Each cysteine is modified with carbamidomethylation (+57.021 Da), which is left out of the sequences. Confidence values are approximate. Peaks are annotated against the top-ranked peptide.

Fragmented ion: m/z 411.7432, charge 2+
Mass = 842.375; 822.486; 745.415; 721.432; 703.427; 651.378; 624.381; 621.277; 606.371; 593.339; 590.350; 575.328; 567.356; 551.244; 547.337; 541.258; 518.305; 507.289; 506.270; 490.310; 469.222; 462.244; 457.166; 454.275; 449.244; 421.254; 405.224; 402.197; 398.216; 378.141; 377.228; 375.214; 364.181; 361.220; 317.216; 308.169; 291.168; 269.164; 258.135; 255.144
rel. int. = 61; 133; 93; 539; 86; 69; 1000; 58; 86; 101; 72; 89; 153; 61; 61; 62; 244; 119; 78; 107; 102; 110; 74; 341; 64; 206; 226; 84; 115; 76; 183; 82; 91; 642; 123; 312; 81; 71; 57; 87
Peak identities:
- 317.216: y3
- 454.275: y4
- 567.356: y5
- 624.381: y6
- 721.432: y7
- 361.220: y7^2
- 506.270: b5
- 308.169: internal GIH
- 405.224: internal PGIH
- 421.254: internal GIHI
- 518.305: internal PGIHI
- 575.328: internal PGIHIG
Candidate: TPGIHIGK, probability 99%
Share of listed intensity explained: 62%; Cleavages seen: 5 of 7; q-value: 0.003; Organism: Mus musculus; Precursor neutral mass: 821.472 Da

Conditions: The sample originates from Mus musculus. Conditions of this sample: treatment: proximity-dependent biotinylation of Lima1 interactors; extract: anti-biotin antibody enrichment of biotinylated peptides. Cleaved with trypsin. MS used: timsTOF Pro. Fragment m/z values are singly charged equivalents where a charge could be assigned, and as recorded otherwise.